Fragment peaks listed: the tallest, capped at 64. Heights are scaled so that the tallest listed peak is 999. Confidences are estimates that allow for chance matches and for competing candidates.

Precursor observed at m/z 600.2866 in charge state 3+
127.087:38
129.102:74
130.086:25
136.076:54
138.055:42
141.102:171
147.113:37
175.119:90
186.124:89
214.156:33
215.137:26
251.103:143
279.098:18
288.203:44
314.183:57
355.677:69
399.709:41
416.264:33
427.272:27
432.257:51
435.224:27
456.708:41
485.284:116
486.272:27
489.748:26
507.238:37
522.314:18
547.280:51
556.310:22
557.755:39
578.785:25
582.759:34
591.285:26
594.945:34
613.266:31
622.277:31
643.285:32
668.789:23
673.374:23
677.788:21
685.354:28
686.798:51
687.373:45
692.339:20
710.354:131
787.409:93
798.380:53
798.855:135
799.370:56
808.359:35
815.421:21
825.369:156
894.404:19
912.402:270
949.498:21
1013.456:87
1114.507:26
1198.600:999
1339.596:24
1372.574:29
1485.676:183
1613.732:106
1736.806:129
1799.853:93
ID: (cam)-KQIEETTSDYDREK
ID confidence: likely
Alternative assignments: K(cam)QIEETTSDYDREK (long shot)
The peaks do not settle the modification site.
Source protein: Chaperonin GroEL (groEL, P30718)
Taxon: Pseudomonas aeruginosa
Neutral mass: 1797.838 Da
Peak labels under the best match:
mz,ion
912.40,y(7)
1485.68,y(12)
825.37,y(6)
251.10,DY-CO internal
798.86,y(13)-NH3 2+
710.35,y(5)
1613.73,y(13)
186.12,b(1)
1013.46,y(8)
129.10,y(1)-H2O
355.68,y(5) 2+
314.18,b(2)
136.08,imm Y
432.26,y(3)
547.28,y(4)
686.80,y(11) 2+
456.71,y(7) 2+
557.76,y(9) 2+
147.11,y(1)
622.28,y(10) 2+
613.27,y(10)-H2O 2+
685.35,b(5)
435.22,b(7)-H2O 2+
427.27,b(3)
1114.51,y(9)
130.09,y(1)-NH3
556.31,b(4)
677.79,y(11)-H2O 2+
692.34,y(5)-H2O
894.40,y(7)-H2O
279.10,DY internal

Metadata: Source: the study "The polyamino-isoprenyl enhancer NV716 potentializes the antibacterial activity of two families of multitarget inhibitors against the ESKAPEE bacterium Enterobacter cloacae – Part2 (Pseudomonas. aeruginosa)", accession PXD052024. Taxonomy: Pseudomonas aeruginosa BWHPSA046. Recorded for this sample: strain: PAO1; material: total cell lysate; extract: streptavidin enrichment of desthiobiotin-clicked proteins. The enzyme used for digestion was trypsin. MS used: Q Exactive Plus. Charge deconvolution was applied to those fragments whose charge was readable.